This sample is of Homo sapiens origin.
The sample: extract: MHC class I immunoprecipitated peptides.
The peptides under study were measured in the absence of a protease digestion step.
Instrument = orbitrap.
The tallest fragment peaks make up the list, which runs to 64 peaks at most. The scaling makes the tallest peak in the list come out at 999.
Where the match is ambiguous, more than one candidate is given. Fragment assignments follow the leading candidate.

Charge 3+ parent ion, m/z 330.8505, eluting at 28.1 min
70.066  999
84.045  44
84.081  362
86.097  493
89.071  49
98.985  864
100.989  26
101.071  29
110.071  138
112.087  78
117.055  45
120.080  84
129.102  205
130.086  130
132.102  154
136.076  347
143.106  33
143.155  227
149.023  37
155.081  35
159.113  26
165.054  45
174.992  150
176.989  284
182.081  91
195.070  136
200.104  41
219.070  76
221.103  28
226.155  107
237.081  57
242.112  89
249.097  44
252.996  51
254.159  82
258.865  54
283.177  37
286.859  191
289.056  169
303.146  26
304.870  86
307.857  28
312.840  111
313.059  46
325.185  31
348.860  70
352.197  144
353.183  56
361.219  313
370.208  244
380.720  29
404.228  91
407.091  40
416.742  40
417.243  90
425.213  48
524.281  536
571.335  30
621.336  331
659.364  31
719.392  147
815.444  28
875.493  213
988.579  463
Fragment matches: 361.219 y3 +RSV | 524.281 y4 +Y | 621.336 y5 +P | 226.155 b2 +KP | 283.177 b3 +G | 370.208 b4 +S | 352.197 b4-H2O | 353.183 b4-NH3 | 242.112 PGS internal | 70.066 immonium P | 84.081 immonium K-NH3 | 112.087 immonium R-NH3 | 136.076 immonium Y
Proposed sequence: KPGSPYRSV
Estimated confidence: 0.99
Precursor mass error: +0.2 ppm
Share of listed intensity explained: 39%
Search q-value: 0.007
Protein match: Long-chain-fatty-acid--CoA ligase 4 (ACSL4, O60488)
Precursor neutral mass: 989.530 Da
Residues the ladder does not order: K1-P2, R7-V9